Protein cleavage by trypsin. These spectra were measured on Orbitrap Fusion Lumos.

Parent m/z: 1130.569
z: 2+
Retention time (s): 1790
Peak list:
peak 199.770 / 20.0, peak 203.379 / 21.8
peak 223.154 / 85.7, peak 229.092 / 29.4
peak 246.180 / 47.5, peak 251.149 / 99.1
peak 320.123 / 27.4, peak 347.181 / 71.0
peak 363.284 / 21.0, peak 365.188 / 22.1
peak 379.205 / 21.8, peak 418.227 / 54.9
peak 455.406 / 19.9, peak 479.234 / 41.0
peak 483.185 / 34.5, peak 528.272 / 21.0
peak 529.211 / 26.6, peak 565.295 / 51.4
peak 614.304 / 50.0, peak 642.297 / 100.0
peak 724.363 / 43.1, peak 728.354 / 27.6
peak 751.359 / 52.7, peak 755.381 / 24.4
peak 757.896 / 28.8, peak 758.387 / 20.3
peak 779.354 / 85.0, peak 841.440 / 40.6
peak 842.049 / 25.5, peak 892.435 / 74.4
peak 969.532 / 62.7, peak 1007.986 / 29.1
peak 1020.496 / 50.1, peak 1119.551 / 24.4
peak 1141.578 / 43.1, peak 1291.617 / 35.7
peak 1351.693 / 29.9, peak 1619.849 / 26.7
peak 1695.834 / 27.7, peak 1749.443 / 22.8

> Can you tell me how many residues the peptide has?
Peptide length = 19 residues.

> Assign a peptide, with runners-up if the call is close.
HLNNYHIQVGDKLYFGDVK 99%

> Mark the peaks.
223.15: a2
229.09: int(NN)
246.18: y2
251.15: b2
320.12: int(FGD)
347.18: b3-H2O
365.19: b3
379.21: int(HIQ)
418.23: y4
479.23: b4
483.19: int(YFGD)
529.21: int(NNYH)
565.30: y5
614.30: a5
642.30: b5
728.35: y6
751.36: a6
757.90: b13-H2O++
758.39: b13-NH3++
779.35: b6
841.44: y7
892.44: b7
969.53: y8
1007.99: b17++
1020.50: b8
1141.58: y10
1291.62: b11
1351.69: y12-NH3

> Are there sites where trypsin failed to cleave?
Yes, 1; the enzyme did not cut after K12.

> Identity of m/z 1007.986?
m/z 1007.986 = b17++; the first 17 residues (HLNNYHIQVGDKLYFGD), charge 2+.

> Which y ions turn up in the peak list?
y2, y4, y5, y6, y7, y8 and y10.

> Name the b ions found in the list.
b2, b3, b4, b5, b6, b7, b8, b11 and b17.